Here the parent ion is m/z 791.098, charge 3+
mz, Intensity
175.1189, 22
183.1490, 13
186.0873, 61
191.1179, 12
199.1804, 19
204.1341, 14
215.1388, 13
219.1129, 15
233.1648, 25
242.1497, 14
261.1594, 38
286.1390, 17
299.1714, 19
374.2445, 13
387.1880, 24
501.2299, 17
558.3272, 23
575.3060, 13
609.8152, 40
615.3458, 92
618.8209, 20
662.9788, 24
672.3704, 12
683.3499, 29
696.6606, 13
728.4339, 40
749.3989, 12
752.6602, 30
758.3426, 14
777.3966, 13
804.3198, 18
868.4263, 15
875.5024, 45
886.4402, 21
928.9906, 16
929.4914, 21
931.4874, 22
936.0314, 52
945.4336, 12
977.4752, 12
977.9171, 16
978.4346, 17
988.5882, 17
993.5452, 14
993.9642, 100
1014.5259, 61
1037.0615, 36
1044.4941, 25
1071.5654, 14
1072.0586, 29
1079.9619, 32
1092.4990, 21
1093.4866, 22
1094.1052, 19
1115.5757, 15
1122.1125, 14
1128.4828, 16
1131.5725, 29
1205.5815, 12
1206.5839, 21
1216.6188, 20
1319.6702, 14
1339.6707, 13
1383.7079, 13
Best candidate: [Carbamidomethyl]-AGLSDPNRPIASFLFLGPTGVGK (70%) or [Carbamidomethyl]-AGLSDPNRPIASFIFLGPTGVGK (15%)
Observed mass: 2370.272 Da
Peak labels for the leading candidate: 186.0873 -> b2, 204.1341 -> y2, 299.1714 -> b3, 374.2445 -> LFL internal, 501.2299 -> b5, 558.3272 -> y6, 575.3060 -> b11 2+, 609.8152 -> b12-H2O 2+, 615.3458 -> y7, 618.8209 -> b12 2+, 683.3499 -> b13-H2O 2+, 728.4339 -> y8, 868.4263 -> b8, 875.5024 -> y9, 936.0314 -> y18 2+, 988.5882 -> y10, 993.5452 -> y19 2+, 1037.0615 -> y20 2+, 1122.1125 -> y22 2+, 1383.7079 -> b13

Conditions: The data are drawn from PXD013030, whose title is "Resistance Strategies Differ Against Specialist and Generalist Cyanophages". Sample details: organism: Synechococcus; treatment: cyanophage infection. Proteins were cut into peptides with trypsin. MS2 spectra: HCD, acquired on Q Exactive.